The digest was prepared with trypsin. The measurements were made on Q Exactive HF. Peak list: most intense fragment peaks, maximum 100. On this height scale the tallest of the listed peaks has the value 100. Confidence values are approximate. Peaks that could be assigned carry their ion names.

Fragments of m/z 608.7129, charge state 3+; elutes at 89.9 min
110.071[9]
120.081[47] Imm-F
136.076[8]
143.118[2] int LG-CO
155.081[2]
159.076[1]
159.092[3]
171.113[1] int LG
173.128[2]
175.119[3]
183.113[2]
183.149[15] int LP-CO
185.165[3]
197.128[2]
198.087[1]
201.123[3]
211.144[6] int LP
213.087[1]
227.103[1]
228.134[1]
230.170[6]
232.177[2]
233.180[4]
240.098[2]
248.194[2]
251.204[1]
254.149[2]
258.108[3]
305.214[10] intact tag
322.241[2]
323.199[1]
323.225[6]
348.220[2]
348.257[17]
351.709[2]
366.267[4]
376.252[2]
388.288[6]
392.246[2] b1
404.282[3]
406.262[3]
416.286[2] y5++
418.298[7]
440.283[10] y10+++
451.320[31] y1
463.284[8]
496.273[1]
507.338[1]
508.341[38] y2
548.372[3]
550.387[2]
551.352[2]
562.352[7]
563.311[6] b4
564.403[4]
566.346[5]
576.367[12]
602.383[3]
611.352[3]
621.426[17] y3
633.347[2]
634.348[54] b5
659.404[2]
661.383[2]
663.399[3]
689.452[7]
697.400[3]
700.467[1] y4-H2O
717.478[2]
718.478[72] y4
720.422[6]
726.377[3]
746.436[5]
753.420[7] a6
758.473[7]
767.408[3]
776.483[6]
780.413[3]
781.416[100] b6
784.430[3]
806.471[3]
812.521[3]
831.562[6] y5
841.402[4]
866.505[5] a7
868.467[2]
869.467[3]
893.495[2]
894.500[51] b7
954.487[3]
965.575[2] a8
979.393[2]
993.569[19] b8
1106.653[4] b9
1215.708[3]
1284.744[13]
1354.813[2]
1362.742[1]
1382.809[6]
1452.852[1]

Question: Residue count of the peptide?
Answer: The peptide is 13 residues long.

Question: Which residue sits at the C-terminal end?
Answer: Lysine (K).

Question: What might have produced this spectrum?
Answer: (tmtpro)-SGGGAFLVLPLGK(tmtpro) [99%]